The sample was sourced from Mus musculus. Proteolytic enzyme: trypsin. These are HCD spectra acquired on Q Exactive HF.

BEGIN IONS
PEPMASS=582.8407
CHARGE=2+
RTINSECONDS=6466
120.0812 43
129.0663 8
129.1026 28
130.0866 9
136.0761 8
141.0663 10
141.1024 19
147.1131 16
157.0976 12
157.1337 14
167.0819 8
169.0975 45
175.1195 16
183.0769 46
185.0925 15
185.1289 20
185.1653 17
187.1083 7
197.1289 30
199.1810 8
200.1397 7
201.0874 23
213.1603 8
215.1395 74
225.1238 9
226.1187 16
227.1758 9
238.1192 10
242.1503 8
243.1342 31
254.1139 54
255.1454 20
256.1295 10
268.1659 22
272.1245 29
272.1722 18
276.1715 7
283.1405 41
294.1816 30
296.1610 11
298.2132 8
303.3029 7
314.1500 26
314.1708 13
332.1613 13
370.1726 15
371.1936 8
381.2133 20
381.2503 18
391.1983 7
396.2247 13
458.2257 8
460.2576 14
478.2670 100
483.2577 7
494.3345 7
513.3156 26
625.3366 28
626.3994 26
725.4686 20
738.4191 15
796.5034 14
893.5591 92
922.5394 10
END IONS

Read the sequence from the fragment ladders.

Precursor m/z 582.8407, charge 2+, neutral mass 1163.667 Da.

y ions in order from the C-terminus, measured from water plus a proton (19.018):
y1 147.1131: +128.0953 = K
y2 294.1816: +147.0685 = F
y3 381.2133: +87.0317 = S
y4 478.2670: +97.0537 = P
y5 625.3366: +147.0696 = F
y6 738.4191: +113.0825 = L/I
y8 922.5394: +184.1203 = a gap consistent with A + L/I
Delta (MH+ - last y): 242.13 = a gap consistent with E + L/I, or K + N

b series, N-terminal residue first, counted from a proton (1.007):
b2 243.1342: +242.1269 = a gap consistent with E + L/I, or K + N
b3 314.1708: +71.0366 = A

The complement of y 738.4191 lies 113.09 from b 314.1708: L/I

Together the steps give [242.1269 Da]ALLFPSFK, with each open stretch written as its mass. L is written for L/I.

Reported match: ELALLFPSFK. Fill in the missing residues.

242.1269 = EL (calculated 242.127)
Peptide mass: 1163.659 Da (calculated).

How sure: near certain
Fragment ions: Imm-F at 120.0812, y1-H2O at 129.1026, y1-NH3 at 130.0866, y1 at 147.1131, a2 at 215.1395, b2-H2O at 225.1238, b2 at 243.1342, y2-H2O at 276.1715, y2 at 294.1816, b3-H2O at 296.1610, int. LAL at 298.2132, int. FPS-H2O at 314.1500, b3 at 314.1708, int. FPS at 332.1613, y3 at 381.2133, y4-H2O at 460.2576, y4 at 478.2670, y5 at 625.3366, y6 at 738.4191, y8 at 922.5394